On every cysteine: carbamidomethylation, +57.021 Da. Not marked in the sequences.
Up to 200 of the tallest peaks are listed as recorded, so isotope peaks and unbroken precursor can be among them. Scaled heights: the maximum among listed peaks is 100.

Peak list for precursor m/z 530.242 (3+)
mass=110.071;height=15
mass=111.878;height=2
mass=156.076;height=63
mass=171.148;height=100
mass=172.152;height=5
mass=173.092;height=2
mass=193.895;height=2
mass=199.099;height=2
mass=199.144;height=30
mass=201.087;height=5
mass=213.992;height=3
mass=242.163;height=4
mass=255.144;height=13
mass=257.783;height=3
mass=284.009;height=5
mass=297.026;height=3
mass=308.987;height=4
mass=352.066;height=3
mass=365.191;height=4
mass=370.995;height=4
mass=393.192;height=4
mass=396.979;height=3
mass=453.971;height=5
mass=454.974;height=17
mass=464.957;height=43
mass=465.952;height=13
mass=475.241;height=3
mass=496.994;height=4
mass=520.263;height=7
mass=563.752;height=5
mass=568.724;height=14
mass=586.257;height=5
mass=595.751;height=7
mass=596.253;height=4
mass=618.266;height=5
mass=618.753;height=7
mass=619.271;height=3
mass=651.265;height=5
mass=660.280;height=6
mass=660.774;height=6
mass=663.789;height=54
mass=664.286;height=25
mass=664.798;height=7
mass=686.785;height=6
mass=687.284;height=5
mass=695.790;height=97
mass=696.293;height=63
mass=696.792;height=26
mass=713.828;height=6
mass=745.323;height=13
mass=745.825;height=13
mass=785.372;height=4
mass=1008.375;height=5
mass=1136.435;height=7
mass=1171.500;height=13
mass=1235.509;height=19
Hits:
1. VVAEM(+15.99)EEHQHQVH 99%
Modified residues: oxidation on M5
Chemical formula: C66H101N21O23S
Calculated monoisotopic mass: 1587.7100 Da
Cleavages seen: 7 of 12
Species: Homo sapiens
Precursor neutral mass: 1587.704 Da
Assignments: 110.07 Imm-H | 156.08 y1 | 171.15 a2 | 172.15 a2 13C | 173.09 int. AE-CO | 199.14 b2 | 201.09 int. AE | 255.14 y2 | 365.19 y3-H2O | 393.19 y6(2+) | 520.26 y4 | 563.75 y9-CH4SO(2+) | 595.75 y9(2+) | 596.25 y9(2+) 13C | 651.27 y10-H2O(2+) | 663.79 y11-CH4SO(2+) | 664.29 y11-CH4SO(2+) 13C | 686.79 y11-H2O(2+) | 687.28 y11-H2O(2+) 13C | 695.79 y11(2+) | 696.29 y11(2+) 13C | 696.79 y11(2+) 13C2 | 745.32 y12(2+) | 745.83 y12(2+) 13C | 785.37 y6

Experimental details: The sample was obtained from Homo sapiens. Fragmentation | HCD.